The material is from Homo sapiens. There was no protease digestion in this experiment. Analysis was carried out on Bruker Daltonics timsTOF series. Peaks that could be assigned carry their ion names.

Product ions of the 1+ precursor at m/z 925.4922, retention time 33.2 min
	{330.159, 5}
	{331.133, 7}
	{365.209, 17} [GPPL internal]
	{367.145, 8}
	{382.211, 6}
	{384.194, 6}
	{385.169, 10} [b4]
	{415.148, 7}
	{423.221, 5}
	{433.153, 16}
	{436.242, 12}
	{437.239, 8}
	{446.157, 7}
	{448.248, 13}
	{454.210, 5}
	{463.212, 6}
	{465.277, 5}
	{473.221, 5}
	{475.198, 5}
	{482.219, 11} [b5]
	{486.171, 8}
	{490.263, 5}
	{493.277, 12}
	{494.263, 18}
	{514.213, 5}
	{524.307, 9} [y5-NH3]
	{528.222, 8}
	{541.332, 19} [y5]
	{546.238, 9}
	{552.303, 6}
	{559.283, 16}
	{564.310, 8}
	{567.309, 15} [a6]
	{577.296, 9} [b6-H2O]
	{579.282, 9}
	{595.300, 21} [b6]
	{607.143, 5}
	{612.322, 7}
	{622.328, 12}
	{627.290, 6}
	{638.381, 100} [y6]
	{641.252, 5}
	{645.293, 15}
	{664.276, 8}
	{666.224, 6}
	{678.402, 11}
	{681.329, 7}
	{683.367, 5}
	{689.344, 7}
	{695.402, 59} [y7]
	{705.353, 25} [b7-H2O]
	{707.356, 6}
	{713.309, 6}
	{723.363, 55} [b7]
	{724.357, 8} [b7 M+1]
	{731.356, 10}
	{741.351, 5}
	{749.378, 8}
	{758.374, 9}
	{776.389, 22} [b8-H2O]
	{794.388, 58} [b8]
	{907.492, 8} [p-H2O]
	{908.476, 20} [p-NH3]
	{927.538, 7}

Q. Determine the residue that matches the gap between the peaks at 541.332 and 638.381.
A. They sit 97.049 apart, and that matches proline (P) (residue mass 97.053).

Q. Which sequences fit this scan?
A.
  TEGPPLQAL (firm)

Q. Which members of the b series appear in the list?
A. b4, b5, b6, b7 and b8.